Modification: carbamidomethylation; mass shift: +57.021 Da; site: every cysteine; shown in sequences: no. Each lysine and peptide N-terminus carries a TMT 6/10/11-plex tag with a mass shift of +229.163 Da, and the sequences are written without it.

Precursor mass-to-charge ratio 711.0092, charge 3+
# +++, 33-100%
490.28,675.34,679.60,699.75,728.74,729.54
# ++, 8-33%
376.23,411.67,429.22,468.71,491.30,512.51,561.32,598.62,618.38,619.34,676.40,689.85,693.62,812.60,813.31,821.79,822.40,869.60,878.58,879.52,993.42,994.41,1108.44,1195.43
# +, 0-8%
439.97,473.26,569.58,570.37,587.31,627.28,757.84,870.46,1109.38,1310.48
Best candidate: GAAGTQYDDSNM[Oxidation]GQNK
Probability correct: 99%
Modifications: oxidation on M12
Elemental formula: C81[13C]8H141N23[15N]2O33S
Theoretical neutral mass: 2130.0053 Da
Protein match: Outer membrane protein TolC (tolC, P02930)
Organism: Escherichia coli
Measured neutral mass: 2130.006 Da
Fragment ions:
- 699.75: y10-H2O^2
- 490.28: y2
- 675.34: y4
- 728.74: b12^2
- 376.23: y1
- 878.58: b15^2
- 676.40: y4 13C
- 993.42: b8
- 491.30: y2 13C
- 512.51: y7^2
- 618.38: y3
- 869.60: b15-H2O^2
- 598.62: b10^2
- 822.40: y5
- 812.60: b14-H2O^2
- 411.67: y5^2
- 468.71: y6^2
- 994.41: b8 13C
- 821.79: b14^2
- 1108.44: b9
- 1195.43: b10
- 429.22: b3
- 1109.38: b9 13C
- 627.28: y9^2
- 473.26: y2-NH3
- 569.58: y8^2
- 587.31: b5

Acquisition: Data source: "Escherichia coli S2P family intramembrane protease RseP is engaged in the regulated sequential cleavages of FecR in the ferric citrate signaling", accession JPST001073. Origin (species): Escherichia coli. Sample conditions: strain: K-12 ΔrseA ΔrseP (KK377); material: cells; extract: membrane fraction; medium: L broth with 0.4% glucose, 1 mM IPTG, 1 mM cAMP; time: mid-log phase; method: TMT 6-plex, SPS-MS3, Orbitrap Fusion Lumos, CID ion trap MS2; tmt channels: RseP wild type and RseP(E23Q) mutant, 3 replicates each. The proteins were cleaved with trypsin. Expect fragment mass errors of up to 0.5 m/z.